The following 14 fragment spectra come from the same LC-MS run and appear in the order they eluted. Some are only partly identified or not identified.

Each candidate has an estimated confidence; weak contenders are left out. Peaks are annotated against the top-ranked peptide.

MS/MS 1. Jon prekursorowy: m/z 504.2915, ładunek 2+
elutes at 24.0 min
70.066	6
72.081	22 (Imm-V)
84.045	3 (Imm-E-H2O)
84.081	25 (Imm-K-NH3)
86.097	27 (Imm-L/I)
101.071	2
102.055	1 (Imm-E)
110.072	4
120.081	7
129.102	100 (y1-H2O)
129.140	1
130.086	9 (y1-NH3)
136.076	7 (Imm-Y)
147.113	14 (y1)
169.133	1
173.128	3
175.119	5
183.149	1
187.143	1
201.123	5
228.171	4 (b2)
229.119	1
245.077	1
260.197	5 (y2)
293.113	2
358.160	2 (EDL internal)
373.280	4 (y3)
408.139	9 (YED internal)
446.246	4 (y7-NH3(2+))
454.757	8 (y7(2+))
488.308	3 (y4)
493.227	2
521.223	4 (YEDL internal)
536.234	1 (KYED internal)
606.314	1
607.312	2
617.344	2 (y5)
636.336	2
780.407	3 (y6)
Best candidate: VKYEDLLK (99%)
Modified residues: none

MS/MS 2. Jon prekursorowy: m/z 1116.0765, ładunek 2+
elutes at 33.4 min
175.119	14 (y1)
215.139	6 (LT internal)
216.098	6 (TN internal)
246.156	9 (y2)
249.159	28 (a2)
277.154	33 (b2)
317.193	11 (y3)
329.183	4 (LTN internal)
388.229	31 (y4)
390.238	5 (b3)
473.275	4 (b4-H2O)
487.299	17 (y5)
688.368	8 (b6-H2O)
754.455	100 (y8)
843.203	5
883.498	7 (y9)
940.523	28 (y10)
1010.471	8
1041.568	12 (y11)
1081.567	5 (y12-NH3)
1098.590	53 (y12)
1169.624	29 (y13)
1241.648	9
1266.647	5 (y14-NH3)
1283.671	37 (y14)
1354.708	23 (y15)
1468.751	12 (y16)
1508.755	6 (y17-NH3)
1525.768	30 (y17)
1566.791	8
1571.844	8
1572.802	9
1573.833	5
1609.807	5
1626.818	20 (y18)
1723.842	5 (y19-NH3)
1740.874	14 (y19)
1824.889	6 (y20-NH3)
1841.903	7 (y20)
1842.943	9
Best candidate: YLLTNTGNANAGTGEPGLVAAAR (99%)
Modified residues: none

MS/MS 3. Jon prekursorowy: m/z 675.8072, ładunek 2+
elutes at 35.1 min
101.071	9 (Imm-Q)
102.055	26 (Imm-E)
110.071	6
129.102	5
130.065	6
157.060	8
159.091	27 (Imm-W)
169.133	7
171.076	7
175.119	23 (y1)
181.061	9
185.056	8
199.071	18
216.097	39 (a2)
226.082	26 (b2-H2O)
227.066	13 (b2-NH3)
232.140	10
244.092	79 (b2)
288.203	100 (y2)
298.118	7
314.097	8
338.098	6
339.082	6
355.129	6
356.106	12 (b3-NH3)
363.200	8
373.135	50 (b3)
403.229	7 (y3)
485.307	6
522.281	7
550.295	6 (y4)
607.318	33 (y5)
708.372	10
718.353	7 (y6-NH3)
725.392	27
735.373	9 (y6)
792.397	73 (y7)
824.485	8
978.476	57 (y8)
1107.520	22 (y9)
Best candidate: NEEWGQGFDLR (99%)
Modified residues: none

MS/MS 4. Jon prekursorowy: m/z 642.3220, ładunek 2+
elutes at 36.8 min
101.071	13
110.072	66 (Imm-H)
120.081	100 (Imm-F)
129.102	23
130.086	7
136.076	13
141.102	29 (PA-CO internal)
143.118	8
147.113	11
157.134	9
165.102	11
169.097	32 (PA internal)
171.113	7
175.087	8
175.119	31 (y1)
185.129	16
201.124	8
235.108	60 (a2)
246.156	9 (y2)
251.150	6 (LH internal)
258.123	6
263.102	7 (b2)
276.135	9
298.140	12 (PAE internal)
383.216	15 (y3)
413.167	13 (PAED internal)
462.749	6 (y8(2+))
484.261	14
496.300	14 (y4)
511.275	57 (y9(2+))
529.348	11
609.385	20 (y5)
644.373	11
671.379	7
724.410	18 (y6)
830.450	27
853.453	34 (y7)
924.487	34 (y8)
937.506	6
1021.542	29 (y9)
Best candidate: DFPAEDLLHAR (99%)
Modified residues: none

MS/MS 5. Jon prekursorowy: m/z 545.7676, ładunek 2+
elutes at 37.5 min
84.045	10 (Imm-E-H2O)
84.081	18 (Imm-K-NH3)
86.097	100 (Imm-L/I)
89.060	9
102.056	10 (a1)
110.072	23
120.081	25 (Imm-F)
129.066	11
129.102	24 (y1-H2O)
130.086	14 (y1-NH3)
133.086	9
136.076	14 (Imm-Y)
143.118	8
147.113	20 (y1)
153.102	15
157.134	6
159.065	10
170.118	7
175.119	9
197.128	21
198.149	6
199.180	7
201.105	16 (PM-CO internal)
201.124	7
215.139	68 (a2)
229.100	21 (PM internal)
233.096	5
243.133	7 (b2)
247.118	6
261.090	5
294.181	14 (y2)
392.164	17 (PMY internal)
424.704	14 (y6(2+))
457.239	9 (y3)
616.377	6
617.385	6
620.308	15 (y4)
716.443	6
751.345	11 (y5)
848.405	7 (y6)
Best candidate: EIPMYYFK (99%)
Modified residues: none

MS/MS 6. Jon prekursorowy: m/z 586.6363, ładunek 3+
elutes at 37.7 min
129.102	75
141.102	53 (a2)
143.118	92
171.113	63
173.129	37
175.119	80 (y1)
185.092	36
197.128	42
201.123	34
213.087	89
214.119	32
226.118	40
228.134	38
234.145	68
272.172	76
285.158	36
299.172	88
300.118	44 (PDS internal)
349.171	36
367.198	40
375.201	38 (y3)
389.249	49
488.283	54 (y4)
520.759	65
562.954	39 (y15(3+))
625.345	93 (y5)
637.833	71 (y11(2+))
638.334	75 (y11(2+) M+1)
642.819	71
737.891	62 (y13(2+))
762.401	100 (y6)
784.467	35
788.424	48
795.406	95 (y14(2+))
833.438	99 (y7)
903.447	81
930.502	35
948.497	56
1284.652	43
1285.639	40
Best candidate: APDSLAEQIAHHLAER (99%)
Modified residues: none

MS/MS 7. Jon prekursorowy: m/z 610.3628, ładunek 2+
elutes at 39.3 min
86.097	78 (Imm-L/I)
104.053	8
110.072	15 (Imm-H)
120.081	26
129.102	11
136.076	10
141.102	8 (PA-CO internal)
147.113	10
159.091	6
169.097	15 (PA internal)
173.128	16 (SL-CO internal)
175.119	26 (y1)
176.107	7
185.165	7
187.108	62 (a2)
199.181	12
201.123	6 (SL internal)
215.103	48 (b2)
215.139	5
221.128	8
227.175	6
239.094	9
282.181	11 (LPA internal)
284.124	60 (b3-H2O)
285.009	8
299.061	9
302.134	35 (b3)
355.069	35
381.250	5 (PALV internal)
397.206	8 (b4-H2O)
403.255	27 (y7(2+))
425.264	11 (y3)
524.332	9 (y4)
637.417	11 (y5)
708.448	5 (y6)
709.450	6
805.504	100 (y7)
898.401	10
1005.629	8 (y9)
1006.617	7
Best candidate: DVSLPALVLHR (99%)
Modified residues: none

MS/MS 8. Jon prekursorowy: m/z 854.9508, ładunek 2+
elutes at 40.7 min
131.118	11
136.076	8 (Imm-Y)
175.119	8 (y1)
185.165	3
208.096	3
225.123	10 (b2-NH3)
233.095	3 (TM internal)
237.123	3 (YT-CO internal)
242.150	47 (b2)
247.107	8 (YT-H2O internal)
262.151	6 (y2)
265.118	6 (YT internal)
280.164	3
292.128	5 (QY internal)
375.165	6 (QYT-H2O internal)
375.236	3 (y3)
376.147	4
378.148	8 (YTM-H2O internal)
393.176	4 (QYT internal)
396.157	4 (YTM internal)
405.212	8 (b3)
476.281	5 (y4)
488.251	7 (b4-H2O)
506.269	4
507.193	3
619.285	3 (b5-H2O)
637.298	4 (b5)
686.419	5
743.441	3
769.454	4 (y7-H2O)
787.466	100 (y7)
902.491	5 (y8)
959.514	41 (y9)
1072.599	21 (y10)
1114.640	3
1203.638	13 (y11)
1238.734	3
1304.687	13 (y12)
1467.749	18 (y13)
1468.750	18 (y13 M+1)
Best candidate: IQYTMIGDPTLTISR (99%)
Modified residues: none

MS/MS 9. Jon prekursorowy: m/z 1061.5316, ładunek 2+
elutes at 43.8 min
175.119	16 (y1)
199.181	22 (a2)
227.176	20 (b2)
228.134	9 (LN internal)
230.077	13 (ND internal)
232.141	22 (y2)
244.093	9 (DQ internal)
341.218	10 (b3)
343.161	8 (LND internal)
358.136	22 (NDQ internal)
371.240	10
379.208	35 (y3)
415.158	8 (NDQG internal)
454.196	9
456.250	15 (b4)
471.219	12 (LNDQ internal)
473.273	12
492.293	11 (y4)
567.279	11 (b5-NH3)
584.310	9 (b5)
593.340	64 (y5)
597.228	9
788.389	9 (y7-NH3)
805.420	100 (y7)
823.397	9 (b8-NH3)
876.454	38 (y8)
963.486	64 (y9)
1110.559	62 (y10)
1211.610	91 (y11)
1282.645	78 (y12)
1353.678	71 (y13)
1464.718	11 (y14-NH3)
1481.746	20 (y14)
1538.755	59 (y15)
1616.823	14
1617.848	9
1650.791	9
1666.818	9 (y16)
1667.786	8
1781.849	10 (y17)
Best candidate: LLNDQGQAATFSAPDTIFGR (99%)
Modified residues: none

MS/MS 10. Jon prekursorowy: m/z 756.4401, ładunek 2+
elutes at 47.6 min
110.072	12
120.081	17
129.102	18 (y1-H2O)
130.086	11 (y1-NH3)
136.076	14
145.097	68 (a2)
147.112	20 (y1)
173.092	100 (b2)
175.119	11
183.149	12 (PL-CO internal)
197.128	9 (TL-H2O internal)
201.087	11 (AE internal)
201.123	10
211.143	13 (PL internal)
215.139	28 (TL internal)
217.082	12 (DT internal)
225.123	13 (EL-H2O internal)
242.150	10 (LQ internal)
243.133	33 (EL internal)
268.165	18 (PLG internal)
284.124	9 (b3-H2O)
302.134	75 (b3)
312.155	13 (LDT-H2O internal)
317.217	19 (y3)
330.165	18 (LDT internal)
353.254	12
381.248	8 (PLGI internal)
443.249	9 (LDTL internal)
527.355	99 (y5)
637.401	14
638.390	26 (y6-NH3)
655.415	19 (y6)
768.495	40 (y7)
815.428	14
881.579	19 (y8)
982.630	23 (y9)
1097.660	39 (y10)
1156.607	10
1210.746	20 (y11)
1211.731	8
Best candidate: TAELDTLLQPLGIK (99%)
Modified residues: none

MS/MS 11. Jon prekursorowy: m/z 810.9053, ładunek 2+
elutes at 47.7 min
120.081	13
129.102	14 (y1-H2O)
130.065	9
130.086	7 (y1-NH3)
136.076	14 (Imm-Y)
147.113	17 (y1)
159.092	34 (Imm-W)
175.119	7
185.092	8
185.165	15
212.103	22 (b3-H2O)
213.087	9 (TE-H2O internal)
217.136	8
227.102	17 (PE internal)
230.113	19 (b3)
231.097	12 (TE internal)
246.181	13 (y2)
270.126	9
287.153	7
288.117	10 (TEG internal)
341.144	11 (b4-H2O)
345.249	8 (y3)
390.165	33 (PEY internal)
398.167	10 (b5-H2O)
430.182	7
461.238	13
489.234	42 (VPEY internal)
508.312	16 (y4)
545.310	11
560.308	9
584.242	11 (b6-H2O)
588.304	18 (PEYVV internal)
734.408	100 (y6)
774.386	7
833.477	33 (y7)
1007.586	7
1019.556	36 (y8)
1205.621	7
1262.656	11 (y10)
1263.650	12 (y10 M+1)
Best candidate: GATEGWWVPEYVVK (99%)
Modified residues: none

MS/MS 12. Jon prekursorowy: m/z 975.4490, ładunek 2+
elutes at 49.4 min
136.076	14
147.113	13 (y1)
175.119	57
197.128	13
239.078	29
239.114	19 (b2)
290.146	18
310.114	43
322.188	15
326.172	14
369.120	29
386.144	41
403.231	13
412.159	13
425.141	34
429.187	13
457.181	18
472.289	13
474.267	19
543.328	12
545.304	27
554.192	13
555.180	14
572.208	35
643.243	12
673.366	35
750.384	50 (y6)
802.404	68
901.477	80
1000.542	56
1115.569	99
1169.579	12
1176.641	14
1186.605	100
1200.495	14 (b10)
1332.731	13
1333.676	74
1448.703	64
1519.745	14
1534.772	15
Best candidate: THDM[+15.9949]NTANWIPDLFMK (60%); or something unlisted (40%)

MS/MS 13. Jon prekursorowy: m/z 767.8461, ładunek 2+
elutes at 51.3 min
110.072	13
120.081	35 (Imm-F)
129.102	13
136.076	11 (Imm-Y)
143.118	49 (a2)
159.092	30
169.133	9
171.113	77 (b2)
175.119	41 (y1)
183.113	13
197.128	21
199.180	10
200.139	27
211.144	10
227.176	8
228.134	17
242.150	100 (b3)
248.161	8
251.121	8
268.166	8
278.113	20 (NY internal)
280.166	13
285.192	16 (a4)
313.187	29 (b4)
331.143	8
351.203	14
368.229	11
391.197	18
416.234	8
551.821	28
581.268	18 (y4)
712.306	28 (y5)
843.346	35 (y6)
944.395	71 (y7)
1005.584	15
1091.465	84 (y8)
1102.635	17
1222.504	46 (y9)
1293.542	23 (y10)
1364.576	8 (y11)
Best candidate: GLAAMFTMMNYER (99%)
Modified residues: none

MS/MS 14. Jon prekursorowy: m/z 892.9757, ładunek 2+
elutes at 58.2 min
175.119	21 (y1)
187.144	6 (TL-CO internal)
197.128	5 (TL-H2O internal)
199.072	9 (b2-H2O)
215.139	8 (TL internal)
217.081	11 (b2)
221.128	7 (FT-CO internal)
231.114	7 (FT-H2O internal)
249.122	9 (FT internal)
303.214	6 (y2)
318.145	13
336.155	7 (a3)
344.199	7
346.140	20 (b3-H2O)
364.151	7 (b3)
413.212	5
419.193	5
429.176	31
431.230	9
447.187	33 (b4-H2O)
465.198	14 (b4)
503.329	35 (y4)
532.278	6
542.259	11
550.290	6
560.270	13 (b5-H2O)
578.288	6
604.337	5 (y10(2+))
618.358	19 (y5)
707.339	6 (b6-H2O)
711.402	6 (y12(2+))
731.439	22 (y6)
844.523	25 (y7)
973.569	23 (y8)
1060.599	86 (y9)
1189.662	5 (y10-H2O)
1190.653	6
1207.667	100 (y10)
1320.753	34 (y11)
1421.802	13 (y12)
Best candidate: ESFTLFSELLDSIKR (99%)
Modified residues: none

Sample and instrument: Proteins were subjected to digestion with trypsin. Measurements were performed with Q Exactive as the instrument.